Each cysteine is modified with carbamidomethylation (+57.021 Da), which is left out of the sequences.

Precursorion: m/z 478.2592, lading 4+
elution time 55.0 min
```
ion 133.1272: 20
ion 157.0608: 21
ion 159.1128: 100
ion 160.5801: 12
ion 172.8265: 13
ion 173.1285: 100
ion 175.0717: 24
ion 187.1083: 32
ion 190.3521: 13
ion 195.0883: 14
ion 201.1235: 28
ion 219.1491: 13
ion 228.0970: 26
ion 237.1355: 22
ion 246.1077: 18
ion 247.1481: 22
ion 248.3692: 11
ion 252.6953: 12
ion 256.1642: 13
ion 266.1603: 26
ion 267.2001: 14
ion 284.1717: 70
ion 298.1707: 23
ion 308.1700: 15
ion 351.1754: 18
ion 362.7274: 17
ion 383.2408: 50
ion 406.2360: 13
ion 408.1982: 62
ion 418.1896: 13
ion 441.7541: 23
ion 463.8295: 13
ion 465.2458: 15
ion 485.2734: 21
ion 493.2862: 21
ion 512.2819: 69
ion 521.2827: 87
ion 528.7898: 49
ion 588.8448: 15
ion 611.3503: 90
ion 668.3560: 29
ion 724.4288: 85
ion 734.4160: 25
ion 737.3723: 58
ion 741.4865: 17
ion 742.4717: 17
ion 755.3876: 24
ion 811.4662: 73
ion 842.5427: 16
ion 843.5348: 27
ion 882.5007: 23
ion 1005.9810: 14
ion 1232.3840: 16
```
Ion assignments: 284.17 y2, 383.24 y3, 512.28 y4, 611.35 y5, 724.43 y6, 362.73 y6^2, 811.47 y7, 406.24 y7^2, 882.50 y8, 441.75 y8^2, 485.27 y9^2, 528.79 y10^2, 351.18 b3, 408.20 b4, 521.28 b5, 668.36 b6, 755.39 b7, 266.16 y2-H2O, 737.37 b7-H2O, 493.29 a5, 157.06 internal-SS-H2O, 159.11 internal-SV-CO, 173.13 internal-SL-CO, 175.07 internal-SS, 187.11 internal-SV, 195.09 internal-HG, 201.12 internal-SL, 228.10 internal-SSA-H2O, 237.14 internal-VH, 246.11 internal-SSA, 308.17 internal-HGI, 465.25 internal-VEVH
Potential peptides:
1. NVHGIFSVSSASLVEVHK | high, 99%
Modified residues: none; Elemental formula: C85H136N24O26; Bonds covered: 14 of 17; Protein match: Heat shock 70 kDa protein 4 (HSPA4, P34932); Protein positions: 485-502

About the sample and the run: Derived from Homo sapiens. Sample conditions: strain: HCA2-hTert; material: primary fibroblasts; genotype: wild type; treatment: heavy SILAC labeling (13C6 Arg, 13C6 Lys); time: 4 days of labeling; medium: SILAC MEM with 15% dialyzed FBS; setting: confluent quiescent culture; fraction: 7. The experiment used HCD for fragmentation.